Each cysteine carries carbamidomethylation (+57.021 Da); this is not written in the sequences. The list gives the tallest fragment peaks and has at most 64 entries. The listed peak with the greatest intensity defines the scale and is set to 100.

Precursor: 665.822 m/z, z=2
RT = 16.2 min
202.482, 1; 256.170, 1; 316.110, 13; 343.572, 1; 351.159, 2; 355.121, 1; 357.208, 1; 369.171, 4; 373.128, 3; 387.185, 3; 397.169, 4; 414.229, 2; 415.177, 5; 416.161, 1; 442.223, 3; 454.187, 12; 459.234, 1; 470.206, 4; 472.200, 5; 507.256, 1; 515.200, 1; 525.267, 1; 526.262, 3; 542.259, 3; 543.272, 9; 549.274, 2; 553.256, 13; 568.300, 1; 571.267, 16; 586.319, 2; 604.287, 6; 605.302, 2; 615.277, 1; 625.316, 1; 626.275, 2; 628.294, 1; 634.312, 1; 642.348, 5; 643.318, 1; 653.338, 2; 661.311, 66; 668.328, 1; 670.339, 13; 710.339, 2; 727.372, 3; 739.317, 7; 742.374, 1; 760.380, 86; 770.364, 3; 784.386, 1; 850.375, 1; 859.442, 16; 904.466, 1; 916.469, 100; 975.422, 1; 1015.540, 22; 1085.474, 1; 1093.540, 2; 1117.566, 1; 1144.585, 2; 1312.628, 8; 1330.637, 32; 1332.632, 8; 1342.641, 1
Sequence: EGEVGVVGGGDEVK
Probability correct: 99%
Next best: none
PTMs: none; Formula: C55H91N15O23; Intensity explained: 82%; From protein: Uncharacterized protein (PDIGIT_LOCUS14658, A0A9W4USD9); Position in protein: 115-128; Protein's organism: Periconia digitata
Fragment ions: 604.287 y6+ | 661.311 y7+ | 760.380 y8+ | 859.442 y9+ | 916.469 y10+ | 1015.540 y11+ | 1144.585 y12+ | 316.110 b3+ | 415.177 b4+ | 472.200 b5+ | 571.267 b6+ | 670.339 b7+ | 727.372 b8+ | 784.386 b9+ | 1085.474 b12+ | 357.208 y3-H2O+ | 742.374 y8-H2O+ | 397.169 b4-H2O+ | 454.187 b5-H2O+ | 553.256 b6-H2O+ | 387.185 a4+ | 543.272 a6+ | 1330.637 p+

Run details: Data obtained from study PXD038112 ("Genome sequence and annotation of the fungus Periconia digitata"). Sample: Periconia digitata. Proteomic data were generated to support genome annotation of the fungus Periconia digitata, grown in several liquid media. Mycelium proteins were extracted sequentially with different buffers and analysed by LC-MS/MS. Sample conditions: strain: Y3 (CNCM I-4278); material: mycelium. Protein digestion was performed with trypsin. Instrument of acquisition: timsTOF Pro.